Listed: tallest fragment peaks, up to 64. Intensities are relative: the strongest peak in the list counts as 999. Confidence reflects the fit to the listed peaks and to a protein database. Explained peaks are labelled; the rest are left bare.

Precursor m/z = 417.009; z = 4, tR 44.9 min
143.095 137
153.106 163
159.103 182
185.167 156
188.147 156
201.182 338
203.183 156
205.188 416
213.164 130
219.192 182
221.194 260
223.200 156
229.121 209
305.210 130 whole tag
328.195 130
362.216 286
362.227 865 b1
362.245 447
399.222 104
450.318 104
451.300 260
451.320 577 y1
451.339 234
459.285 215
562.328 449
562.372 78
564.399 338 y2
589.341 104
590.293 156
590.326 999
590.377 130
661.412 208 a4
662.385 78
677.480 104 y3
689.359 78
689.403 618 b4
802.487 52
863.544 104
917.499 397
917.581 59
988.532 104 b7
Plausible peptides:
  (+304.21)-GVEVDPSLIK(+304.21), probability 95%
Monoisotopic mass: 1663.9970 Da | Backbone bonds with an ion: 5 of 9 | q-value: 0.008 | Protein: Dynamin-like GTPase OPA1, mitochondrial (OPA1, A0ABI7ZJL2) | Protein positions: 880-889 | Species: Felis catus | Observed mass: 1664.007 Da | Residues whose order the peaks leave open: V2-V4, D5-S7

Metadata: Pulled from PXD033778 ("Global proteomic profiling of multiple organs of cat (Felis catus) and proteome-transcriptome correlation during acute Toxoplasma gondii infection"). Species sampled: Felis catus. Experimental condition: time: 7 days post-infection. Peptides were generated by digestion with trypsin. Run on TripleTOF 5600.